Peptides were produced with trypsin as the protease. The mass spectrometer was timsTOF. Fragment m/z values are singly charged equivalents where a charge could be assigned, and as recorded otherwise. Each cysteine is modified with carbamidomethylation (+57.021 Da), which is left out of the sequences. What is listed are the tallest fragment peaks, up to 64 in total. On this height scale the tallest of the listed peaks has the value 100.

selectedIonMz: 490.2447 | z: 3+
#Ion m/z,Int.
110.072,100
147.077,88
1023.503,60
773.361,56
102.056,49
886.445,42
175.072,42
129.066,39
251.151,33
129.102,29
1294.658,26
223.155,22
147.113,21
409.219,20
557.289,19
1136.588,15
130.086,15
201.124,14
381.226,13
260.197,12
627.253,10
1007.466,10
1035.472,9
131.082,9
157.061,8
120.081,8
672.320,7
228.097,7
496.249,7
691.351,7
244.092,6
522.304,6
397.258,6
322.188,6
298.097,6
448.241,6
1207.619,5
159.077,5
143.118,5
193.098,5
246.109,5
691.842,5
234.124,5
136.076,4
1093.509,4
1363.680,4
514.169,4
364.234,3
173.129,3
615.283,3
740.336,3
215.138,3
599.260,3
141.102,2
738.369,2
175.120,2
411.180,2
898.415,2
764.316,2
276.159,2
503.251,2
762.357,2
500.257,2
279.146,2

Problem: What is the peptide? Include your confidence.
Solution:
1) SSSALHITDCHLK, near certain, 99%

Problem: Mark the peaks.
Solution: 147.11 is y1, 260.20 is y2, 397.26 is y3, 557.29 is y4, 279.15 is y4^2+, 672.32 is y5, 773.36 is y6, 886.45 is y7, 1023.50 is y8, 1136.59 is y9, 1207.62 is y10, 1294.66 is y11, 691.35 is y12^2+, 175.07 is b2, 129.10 is y1-18, 130.09 is y1-17, 503.25 is y8-18^2+, 1363.68 is y12-18, 157.06 is b2-18, 244.09 is b3-18, 147.08 is a2, 131.08 is int. SA-28, 159.08 is int. SA, 215.14 is int. IT, 223.16 is int. LH-28, 228.10 is int. SSA-18, 246.11 is int. SSA, 251.15 is int. LH, 298.10 is int. CH, 322.19 is int. ALH, 364.23 is int. LHI, 409.22 is int. SALH, 411.18 is int. CHL, 514.17 is int. TDCH, 110.07 is H immonium

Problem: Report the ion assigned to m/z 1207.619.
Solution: At m/z 1207.619: y10, corresponding to the last 10 residues (ALHITDCHLK), charge 1+.

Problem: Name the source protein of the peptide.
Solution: Ribonuclease pancreatic (Rnase1, P00683), residues 100 to 112; the same sequence is also encoded elsewhere (other genes: 1).

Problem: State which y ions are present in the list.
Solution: y1, y2, y3, y4, y5, y6, y7, y8, y9, y10, y11 and y12.